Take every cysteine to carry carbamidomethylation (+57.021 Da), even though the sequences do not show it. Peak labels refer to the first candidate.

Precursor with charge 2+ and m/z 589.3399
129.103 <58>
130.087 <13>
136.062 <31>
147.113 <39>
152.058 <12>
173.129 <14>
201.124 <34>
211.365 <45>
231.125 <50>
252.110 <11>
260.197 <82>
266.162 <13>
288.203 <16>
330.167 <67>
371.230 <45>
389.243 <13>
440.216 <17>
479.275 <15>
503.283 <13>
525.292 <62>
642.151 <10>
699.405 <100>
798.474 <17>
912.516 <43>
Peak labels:
147.113  y1 +K
260.197  y2 +L
503.283  y4 +DQ
699.405  y6 +PV
798.474  y7 +V
912.516  y8 +N
525.292  y9(2+) +H
266.162  b2 +KH
479.275  b4 +NV
129.103  y1-H2O
130.087  y1-NH3
371.230  y3-NH3
252.110  HN internal
440.216  PVDQ internal
Candidates:
1) KHNVPVDQLK (confidence 0.99)
Modified residues: none; Molecular formula: C52H88N16O15; Theoretical neutral mass: 1176.6615 Da; Mass error: +3.2 ppm; Share of listed intensity explained: 64%; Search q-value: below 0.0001; From protein: Peptidase, M23/M37 family (BruAb1_0900, Q57DL9); Species: Brucella abortus; Neutral mass: 1176.665 Da; Order not shown by the fragments: P5-V6, D7-Q8

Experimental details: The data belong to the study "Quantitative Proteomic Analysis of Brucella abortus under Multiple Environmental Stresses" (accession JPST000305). Sample source (organism): Brucella abortus. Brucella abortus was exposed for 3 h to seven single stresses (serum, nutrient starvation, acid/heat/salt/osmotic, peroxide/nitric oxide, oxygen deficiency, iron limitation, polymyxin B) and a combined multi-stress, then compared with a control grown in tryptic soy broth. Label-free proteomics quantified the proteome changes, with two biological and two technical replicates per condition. Proteins were digested with trypsin. Mass spectrometer used: Q Exactive.